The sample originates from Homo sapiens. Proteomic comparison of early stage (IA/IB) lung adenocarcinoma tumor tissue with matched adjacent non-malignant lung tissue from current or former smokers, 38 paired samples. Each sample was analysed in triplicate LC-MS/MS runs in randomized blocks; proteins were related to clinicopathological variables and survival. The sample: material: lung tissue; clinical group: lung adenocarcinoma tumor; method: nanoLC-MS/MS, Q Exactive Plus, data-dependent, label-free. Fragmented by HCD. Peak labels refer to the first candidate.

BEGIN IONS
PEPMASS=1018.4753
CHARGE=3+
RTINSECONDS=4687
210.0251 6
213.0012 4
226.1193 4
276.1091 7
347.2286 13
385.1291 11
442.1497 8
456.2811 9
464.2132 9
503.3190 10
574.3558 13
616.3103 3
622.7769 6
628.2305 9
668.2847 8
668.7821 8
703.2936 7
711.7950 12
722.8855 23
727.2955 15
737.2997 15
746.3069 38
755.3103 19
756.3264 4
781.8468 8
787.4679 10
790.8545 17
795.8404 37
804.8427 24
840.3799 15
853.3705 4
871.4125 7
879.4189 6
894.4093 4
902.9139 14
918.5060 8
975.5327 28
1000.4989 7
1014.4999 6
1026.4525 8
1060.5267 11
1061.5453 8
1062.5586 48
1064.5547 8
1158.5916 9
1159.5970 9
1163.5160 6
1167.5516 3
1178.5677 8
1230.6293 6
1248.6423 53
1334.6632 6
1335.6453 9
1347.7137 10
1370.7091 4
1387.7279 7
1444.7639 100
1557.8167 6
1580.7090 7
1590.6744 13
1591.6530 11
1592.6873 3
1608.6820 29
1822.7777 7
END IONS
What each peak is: 347.23 y3+ +SLK | 503.32 y5+ +GV | 574.36 y6+ +A | 787.47 y8+ +NV | 918.51 y9+ +M | 975.53 y10+ +G | 1062.56 y11+ +S | 1248.64 y12+ +W | 1347.71 y13+ +V | 1444.76 y14+ +P | 722.89 y14++ | 1334.66 y26++ | 385.13 b3+ +SC(+57.02)H | 442.15 b4+ +G | 628.23 b5+ +W | 727.30 b6+ +V | 840.38 b7+ +L | 1026.45 b9+ +GE | 1163.52 b10+ +H | 668.28 b12++ +GD | 711.80 b13++ +S | 755.31 b14++ +S | 1608.68 b15+ +V | 804.84 b15++ | 853.37 b16++ +P | 902.91 b17++ +V | 1230.63 y12-H2O+ | 616.31 y12-NH3++ | 746.31 b14-H2O++ | 1590.67 b15-H2O+ | 795.84 b15-H2O++ | 668.78 b12++ M+1
Leading candidate: SC(+57.02)HGWVLGEHGDSSVPVWSGMNVAGVSLK isolated at M+1
Confidence: highly likely
Modified residues: carbamidomethylation on C2
Intensity explained: 72%
Bonds covered: 20 of 28
Source protein: L-lactate dehydrogenase A chain (LDHA, P00338)
Order taken from the database: S1-H3, G8-E9, G11-D12, N22-V23, G25-V26, S27-K29